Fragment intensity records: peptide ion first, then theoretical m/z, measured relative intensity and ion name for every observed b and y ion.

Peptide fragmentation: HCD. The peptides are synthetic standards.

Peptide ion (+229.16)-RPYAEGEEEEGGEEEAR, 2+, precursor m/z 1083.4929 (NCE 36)
  picco 175.119: 60.99 [y1]
  picco 246.156: 89.99 [y2]
  picco 375.199: 32.01 [y3]
  picco 386.271: 100.00 [b1]
  picco 504.241: 38.99 [y4]
  picco 747.327: 49.00 [y7]
  picco 831.876: 15.00 [b13++]
  picco 846.467: 43.99 [b5]
  picco 876.369: 23.00 [y8]
  picco 896.397: 27.00 [b14++]
  picco 996.437: 14.00 [b16++]
  picco 1005.412: 39.99 [y9]
  picco 1032.531: 15.00 [b7]
  picco 1134.455: 18.01 [y10]
  picco 1161.574: 18.99 [b8]
  picco 1290.616: 27.00 [b9]
  picco 1320.519: 52.00 [y12]
  picco 1419.659: 24.00 [b10]
  picco 1662.745: 18.99 [b13]
  picco 1780.714: 58.01 [y16]

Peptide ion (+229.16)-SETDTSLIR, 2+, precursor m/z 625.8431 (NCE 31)
  picco 175.119: 42.99 [y1]
  picco 288.203: 4.00 [y2]
  picco 317.202: 6.00 [b1]
  picco 401.287: 1.00 [y3]
  picco 446.245: 9.00 [b2]
  picco 488.319: 2.00 [y4]
  picco 547.292: 3.00 [b3]
  picco 589.367: 100.00 [y5]
  picco 662.319: 89.01 [b4]
  picco 704.394: 2.00 [y6]
  picco 763.367: 5.00 [b5]
  picco 805.441: 13.00 [y7]
  picco 850.399: 27.00 [b6]
  picco 934.484: 9.00 [y8]
  picco 963.483: 41.99 [b7]
  picco 1076.567: 27.00 [b8]

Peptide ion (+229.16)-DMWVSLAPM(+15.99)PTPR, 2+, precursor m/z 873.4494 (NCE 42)
  picco 175.119: 13.00 [y1]
  picco 272.172: 33.01 [y2]
  picco 345.197: 100.00 [b1]
  picco 470.272: 17.00 [y4]
  picco 476.238: 60.01 [b2]
  picco 662.317: 45.00 [b3]
  picco 761.385: 27.00 [b4]
  picco 848.417: 31.01 [b5]
  picco 961.501: 11.00 [b6]
  picco 1032.539: 13.00 [b7]

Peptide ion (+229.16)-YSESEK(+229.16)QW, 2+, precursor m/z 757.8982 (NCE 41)
  picco 393.234: 83.01 [b1]
  picco 480.266: 46.00 [b2]
  picco 591.824: 32.01 [b6++]
  picco 609.308: 89.99 [b3]
  picco 655.853: 17.00 [b7++]
  picco 690.414: 56.98 [y3]
  picco 696.340: 73.00 [b4]
  picco 819.456: 18.99 [y4]
  picco 825.383: 100.00 [b5]
  picco 906.488: 43.99 [y5]
  picco 1035.531: 21.00 [y6]
  picco 1122.563: 47.00 [y7]

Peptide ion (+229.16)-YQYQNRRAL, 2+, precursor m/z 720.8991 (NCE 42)
  picco 132.102: 4.05 [y1]
  picco 203.139: 8.11 [y2]
  picco 359.240: 59.47 [y3]
  picco 393.234: 86.47 [b1]
  picco 515.341: 17.57 [y4]
  picco 521.292: 100.00 [b2]
  picco 524.786: 6.76 [y8++]
  picco 541.783: 18.92 [b6++]
  picco 619.833: 39.18 [b7++]
  picco 655.352: 14.87 [b8++]
  picco 684.355: 60.79 [b3]
  picco 757.443: 5.40 [y6]
  picco 812.414: 43.24 [b4]
  picco 920.506: 13.51 [y7]
  picco 926.457: 24.33 [b5]
  picco 1048.565: 13.51 [y8]
  picco 1082.558: 18.92 [b6]

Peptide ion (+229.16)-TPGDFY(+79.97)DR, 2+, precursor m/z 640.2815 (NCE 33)
  picco 175.119: 58.98 [y1]
  picco 290.146: 3.00 [y2]
  picco 331.218: 100.00 [b1]
  picco 428.271: 2.00 [b2]
  picco 475.176: 7.00 [y7++]
  picco 485.292: 4.00 [b3]
  picco 533.176: 2.00 [y3]
  picco 680.244: 52.00 [y4]
  picco 747.387: 13.00 [b5]
  picco 795.271: 4.00 [y5]
  picco 852.292: 7.00 [y6]
  picco 949.345: 75.00 [y7]
  picco 990.417: 5.00 [b6]
  picco 1105.444: 20.00 [b7]

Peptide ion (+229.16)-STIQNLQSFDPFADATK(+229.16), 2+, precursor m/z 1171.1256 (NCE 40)
  picco 317.202: 35.01 [b1]
  picco 376.276: 49.00 [y1]
  picco 418.250: 77.98 [b2]
  picco 477.323: 35.01 [y2]
  picco 531.334: 52.98 [b3]
  picco 548.361: 100.00 [y3]
  picco 659.393: 60.99 [b4]
  picco 663.387: 23.00 [y4]
  picco 734.425: 22.00 [y5]
  picco 773.435: 77.98 [b5]
  picco 881.493: 6.00 [y6]
  picco 886.520: 33.01 [b6]
  picco 978.546: 97.02 [y7]
  picco 1014.578: 22.00 [b7]
  picco 1093.573: 8.00 [y8]
  picco 1101.610: 9.00 [b8]
  picco 1240.641: 5.00 [y9]
  picco 1248.679: 3.00 [b9]
  picco 1327.673: 9.00 [y10]
  picco 1363.706: 20.00 [b10]
  picco 1455.732: 2.00 [y11]
  picco 1568.816: 2.00 [y12]
  picco 1793.891: 2.00 [b14]

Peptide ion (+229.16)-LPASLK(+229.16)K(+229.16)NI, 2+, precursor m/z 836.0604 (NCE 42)
  picco 343.254: 100.00 [b1]
  picco 440.307: 7.00 [b2]
  picco 480.834: 2.00 [y4++]
  picco 511.344: 7.00 [b3]
  picco 580.892: 3.00 [y6++]
  picco 598.376: 11.00 [b4]
  picco 603.403: 17.00 [y3]
  picco 664.937: 37.01 [y8++]
  picco 711.460: 7.00 [b5]
  picco 713.492: 4.00 [b7++]
  picco 770.513: 6.00 [b8++]
  picco 960.661: 15.00 [y4]
  picco 1068.718: 3.00 [b6]
  picco 1073.745: 6.00 [y5]
  picco 1160.777: 9.00 [y6]
  picco 1231.814: 4.00 [y7]
  picco 1328.867: 50.98 [y8]

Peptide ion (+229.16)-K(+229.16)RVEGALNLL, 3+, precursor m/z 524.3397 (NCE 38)
  picco 132.102: 7.00 [y1]
  picco 245.186: 5.00 [y2]
  picco 486.324: 3.00 [b4++]
  picco 514.834: 2.00 [b5++]
  picco 550.353: 17.00 [b6++]
  picco 606.895: 26.00 [b7++]
  picco 663.917: 100.00 [b8++]
  picco 720.459: 4.00 [b9++]